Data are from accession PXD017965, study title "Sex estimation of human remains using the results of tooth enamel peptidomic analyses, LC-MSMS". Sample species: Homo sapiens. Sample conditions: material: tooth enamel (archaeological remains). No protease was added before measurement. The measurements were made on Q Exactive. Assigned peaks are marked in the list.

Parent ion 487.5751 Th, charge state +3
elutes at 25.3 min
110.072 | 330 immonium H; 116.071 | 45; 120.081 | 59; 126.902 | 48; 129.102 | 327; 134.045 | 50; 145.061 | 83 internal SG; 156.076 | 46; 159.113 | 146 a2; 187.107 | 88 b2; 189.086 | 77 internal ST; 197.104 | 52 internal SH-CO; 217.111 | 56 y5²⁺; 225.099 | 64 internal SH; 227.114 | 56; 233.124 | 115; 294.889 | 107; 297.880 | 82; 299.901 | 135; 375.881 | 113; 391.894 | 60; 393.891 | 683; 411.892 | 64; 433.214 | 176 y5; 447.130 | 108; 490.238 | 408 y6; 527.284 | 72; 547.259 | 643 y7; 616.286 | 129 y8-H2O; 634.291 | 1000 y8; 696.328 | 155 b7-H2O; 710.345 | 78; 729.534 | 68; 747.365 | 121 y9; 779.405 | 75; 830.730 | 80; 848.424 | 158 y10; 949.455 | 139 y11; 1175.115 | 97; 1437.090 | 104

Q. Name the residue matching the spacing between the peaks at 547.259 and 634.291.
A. A residue mass of 87.032, that of serine (S), matches the observed gap of 87.032.

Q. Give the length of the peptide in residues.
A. 16 residues.

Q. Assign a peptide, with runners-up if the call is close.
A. VSTSHTTISGGGSRGG
Match probability: 99%
Competing matches: none

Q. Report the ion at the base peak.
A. The m/z 634.291 peak is y8, meaning the last 8 residues (SGGGSRGG), charge 1+.